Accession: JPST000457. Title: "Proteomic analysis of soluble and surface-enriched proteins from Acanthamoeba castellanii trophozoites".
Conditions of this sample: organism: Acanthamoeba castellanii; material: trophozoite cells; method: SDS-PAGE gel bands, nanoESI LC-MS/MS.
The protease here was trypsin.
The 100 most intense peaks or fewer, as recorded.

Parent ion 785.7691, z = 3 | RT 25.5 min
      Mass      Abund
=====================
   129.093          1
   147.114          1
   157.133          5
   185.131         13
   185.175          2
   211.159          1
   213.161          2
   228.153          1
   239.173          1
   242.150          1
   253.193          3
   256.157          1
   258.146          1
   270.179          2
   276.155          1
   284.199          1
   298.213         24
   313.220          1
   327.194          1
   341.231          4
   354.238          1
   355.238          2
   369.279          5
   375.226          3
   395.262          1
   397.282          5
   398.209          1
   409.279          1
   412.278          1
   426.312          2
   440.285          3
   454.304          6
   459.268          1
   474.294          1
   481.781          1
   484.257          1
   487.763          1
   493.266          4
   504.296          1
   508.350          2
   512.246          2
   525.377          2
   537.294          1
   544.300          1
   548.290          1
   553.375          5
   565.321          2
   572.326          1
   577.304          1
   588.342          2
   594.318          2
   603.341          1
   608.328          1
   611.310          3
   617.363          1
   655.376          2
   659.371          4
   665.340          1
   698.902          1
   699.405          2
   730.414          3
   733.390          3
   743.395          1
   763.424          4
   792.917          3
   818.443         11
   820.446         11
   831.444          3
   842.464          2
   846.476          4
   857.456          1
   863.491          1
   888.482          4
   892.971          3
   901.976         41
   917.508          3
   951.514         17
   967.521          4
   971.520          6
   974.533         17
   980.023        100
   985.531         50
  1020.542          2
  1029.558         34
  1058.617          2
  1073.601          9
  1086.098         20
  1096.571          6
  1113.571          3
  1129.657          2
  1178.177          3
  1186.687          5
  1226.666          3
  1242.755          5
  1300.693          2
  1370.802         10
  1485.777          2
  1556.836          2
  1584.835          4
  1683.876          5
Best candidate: AILIGVYNE[Methyl]K[Methyl]IQPGTAANVVEK, probability 80% or none of these, probability 20%
Observed mass: 2354.285 Da
Identified fragments:
- 147.114: y1
- 276.155: y2
- 375.226: y3
- 474.294: y4
- 588.342: y5
- 659.371: y6
- 730.414: y7
- 831.444: y8
- 888.482: y9
- 985.531: y10
- 493.266: y10^2
- 1113.571: y11
- 1226.666: y12
- 1029.558: y19^2
- 1086.098: y20^2
- 185.131: b2
- 298.213: b3
- 1129.657: b10
- 1242.755: b11
- 1370.802: b12
- 258.146: y2-H2O
- 967.521: y10-H2O
- 484.257: y10-H2O^2
- 1096.571: y11-NH3
- 548.290: y11-H2O^2
- 1020.542: y19-H2O^2
- 157.133: a2
- 270.179: internal IGV
- 284.199: internal LIG
- 397.282: internal ILIG
- 512.246: internal PGTAAN